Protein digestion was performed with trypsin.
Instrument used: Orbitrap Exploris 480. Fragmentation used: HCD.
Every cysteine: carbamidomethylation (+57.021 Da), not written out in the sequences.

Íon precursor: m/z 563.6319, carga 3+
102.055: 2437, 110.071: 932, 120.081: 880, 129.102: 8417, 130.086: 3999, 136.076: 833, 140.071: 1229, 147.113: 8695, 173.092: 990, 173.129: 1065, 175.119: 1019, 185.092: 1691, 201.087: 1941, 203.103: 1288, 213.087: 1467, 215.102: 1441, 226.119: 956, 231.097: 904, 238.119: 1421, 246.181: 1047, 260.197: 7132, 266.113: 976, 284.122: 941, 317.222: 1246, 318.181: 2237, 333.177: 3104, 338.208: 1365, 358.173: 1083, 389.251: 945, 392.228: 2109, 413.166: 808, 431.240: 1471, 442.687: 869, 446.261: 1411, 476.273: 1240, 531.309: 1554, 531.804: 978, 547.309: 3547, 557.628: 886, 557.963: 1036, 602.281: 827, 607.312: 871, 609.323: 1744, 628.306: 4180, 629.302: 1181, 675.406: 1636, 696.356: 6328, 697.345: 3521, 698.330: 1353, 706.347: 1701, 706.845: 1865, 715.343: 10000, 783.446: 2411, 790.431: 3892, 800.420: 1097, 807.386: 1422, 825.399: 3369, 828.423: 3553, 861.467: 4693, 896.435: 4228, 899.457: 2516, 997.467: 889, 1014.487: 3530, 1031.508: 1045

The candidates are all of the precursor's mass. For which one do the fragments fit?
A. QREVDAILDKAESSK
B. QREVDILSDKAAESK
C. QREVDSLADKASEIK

C, peptide QREVDSLADKASEIK. Matched b and y ions stand at 2 for A, 2 for B and 16 for C.

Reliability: near certain
Interpreted peaks:
imm. E	102.055
y(1)-H2O	129.102
y(1)-NH3	130.086
y(1)	147.113
int. VD	215.102
y(2)	260.197
y(6) 2+	338.208
b(6) 2+	358.173
y(8) 2+	431.240
y(4)	476.273
y(5)	547.309
parent-H2O 3+	557.628
parent-NH3 3+	557.963
b(11) 2+	607.312
b(5)	628.306
y(6)	675.406
b(13)-H2O 2+	706.347
b(13)-NH3 2+	706.845
b(6)	715.343
y(7)	790.431
b(7)	828.423
y(8)	861.467
b(8)	899.457
b(9)-NH3	997.467
b(9)	1014.487
Likely interfering peptide: ETAESYLGEK, 2+, precursor 563.77. Ions: b(2) 231.097, y(3) 333.177, y(4) 446.261, y(5) 609.323, y(6) 696.356, y(7) 825.399, y(8) 896.435